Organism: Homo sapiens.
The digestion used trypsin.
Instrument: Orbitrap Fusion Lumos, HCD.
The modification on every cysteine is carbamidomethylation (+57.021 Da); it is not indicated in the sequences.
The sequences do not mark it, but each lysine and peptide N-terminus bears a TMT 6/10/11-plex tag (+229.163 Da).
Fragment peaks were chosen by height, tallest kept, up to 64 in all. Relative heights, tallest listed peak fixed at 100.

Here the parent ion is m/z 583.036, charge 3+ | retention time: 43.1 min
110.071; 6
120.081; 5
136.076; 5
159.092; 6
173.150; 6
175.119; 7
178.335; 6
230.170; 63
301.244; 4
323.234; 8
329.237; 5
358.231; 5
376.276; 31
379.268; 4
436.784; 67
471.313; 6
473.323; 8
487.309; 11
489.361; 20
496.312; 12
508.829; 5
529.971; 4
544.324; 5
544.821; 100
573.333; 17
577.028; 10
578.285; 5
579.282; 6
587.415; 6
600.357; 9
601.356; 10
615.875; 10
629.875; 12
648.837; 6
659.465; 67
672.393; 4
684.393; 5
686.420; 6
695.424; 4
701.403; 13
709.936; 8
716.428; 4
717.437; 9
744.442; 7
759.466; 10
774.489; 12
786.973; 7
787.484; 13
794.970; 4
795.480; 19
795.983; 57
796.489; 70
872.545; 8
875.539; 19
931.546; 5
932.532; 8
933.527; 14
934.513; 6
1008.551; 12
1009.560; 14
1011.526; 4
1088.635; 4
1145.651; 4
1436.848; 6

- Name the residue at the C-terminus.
  That is lysine (K).

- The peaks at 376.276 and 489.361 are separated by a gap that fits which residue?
  A gap of 113.085 fits leucine or isoleucine (L/I), residue mass 113.084.

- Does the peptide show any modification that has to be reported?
  Yes, it is modified: deamidation on N6.

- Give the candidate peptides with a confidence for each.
  VKADTN(+0.98)GIIK
Probability correct: 99%

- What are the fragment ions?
  tag ion 230.170, a1+ 301.244, b1+ 329.237, y1+ 376.276, b3++ 379.268, b4++ 436.784, b5++ 487.309, y2+ 489.361, b6++ 544.821, b7++ 573.333, prec-H2O+++ 577.028, b8++ 629.875, y4+ 659.465, b9++ 686.420, y9++ 709.936, y5+ 774.489, y6+ 875.539, b6+ 1088.635, b7+ 1145.651

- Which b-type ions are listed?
  b1, b3, b4, b5, b6, b7, b8 and b9.

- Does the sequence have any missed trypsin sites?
  1 left uncut: after K2.

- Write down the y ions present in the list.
  y1, y2, y4, y5, y6 and y9.